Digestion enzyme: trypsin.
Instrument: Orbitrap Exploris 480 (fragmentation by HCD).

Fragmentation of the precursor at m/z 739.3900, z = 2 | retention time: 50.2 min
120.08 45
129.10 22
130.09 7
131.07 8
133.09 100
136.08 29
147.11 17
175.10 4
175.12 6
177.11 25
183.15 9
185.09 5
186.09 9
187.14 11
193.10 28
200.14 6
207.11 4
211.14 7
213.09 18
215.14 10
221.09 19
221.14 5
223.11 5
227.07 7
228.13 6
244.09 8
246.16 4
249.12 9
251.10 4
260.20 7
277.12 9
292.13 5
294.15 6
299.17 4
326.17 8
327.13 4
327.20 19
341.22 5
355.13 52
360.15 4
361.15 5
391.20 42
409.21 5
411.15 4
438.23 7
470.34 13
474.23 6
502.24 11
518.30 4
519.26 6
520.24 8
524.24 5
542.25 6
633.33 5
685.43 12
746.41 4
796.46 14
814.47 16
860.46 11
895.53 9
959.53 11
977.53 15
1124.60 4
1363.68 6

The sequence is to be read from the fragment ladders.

A precursor at m/z 739.3900 with charge 2+ means a neutral mass of 1476.765 Da.

y-ion ladder, read starting at the C-terminus, from H2O plus a proton (19.018):
y1 147.11: +128.09 = K
y2 294.15: +147.04 = M(+15.99)
y3 391.20: +97.05 = P
y4 520.24: +129.04 = E
y5 633.33: +113.09 = L/I
y6 746.41: +113.08 = L/I
y7 860.46: +114.05 = N
y8 959.53: +99.07 = V
From the last y ion up to MH+: 518.24 = a gap, not read here

b ladder (N-terminus first), start = proton (1.007):
b2 221.09: +220.08 = a gap consistent with G + Y
b3 292.13: +71.04 = A
b5 519.26: +227.13 = a gap consistent with A + R, or L/I + N, or Q + V

Sequence with mass gaps: [220.08]A[227.13]VNLLEPM(ox)K. L stands for leucine or isoleucine, which have the same mass.

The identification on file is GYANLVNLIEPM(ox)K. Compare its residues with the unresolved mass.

Gap 220.08 -> GY (220.085)
Gap 227.13 -> NL (227.127)
Whole peptide: calculated 1476.765 Da, measured 1476.765.

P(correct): 99%
Identified fragments: 147.11 is y1, 294.15 is y2, 391.20 is y3, 520.24 is y4, 633.33 is y5, 746.41 is y6, 860.46 is y7, 959.53 is y8, 221.09 is b2, 292.13 is b3, 519.26 is b5, 129.10 is y1-H2O, 130.09 is y1-NH3, 277.12 is y2-NH3, 327.20 is y3-CH4SO, 796.46 is y7-CH4SO, 895.53 is y8-CH4SO, 502.24 is b5-NH3, 193.10 is a2, 299.17 is internal ANL, 341.22 is internal NLI, 136.08 is immonium Y